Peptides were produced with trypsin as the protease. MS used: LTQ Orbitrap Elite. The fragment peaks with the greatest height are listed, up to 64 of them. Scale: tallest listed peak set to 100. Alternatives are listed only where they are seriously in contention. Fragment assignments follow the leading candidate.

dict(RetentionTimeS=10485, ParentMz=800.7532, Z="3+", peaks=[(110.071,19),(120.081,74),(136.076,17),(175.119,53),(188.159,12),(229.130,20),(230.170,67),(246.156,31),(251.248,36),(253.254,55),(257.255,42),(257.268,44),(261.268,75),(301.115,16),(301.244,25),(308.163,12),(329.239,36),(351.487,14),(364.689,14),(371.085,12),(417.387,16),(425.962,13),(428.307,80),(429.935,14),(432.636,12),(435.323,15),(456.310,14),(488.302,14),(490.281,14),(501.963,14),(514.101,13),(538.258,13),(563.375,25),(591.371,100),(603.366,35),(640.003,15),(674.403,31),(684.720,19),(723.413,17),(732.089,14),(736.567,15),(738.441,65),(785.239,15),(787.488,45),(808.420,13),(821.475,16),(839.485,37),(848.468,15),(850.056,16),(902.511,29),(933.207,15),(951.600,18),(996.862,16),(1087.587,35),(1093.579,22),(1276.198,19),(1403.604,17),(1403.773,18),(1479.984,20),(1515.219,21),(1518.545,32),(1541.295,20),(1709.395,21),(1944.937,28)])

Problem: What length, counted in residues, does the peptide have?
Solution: Residues: 20.

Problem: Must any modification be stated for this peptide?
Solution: Yes. To report: a TMT 6/10/11-plex tag on the N-terminus.

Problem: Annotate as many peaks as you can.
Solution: 120.081 [F immonium], 136.076 [Y immonium], 175.119 [y1], 229.130 [y2-NH3], 230.170 [tag ion], 246.156 [y2], 301.115 [int. AND], 301.244 [a1], 329.239 [b1], 428.307 [b2], 490.281 [y4], 563.375 [a3], 591.371 [b3], 603.366 [y5], 674.403 [y6], 738.441 [b4], 787.488 [y7], 821.475 [b5-H2O], 839.485 [b5], 902.511 [y8], 1087.587 [y10]

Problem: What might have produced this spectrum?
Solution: [+229.1629]-VVYFTNSGSEANDLALLMAR [0.99]

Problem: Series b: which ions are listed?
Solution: b1, b2, b3, b4 and b5.

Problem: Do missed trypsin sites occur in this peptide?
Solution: None.

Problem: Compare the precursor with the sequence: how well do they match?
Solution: Compared with the calculated m/z (800.7525), the error amounts to +0.8 ppm.

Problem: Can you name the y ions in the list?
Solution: y1, y2, y4, y5, y6, y7, y8 and y10.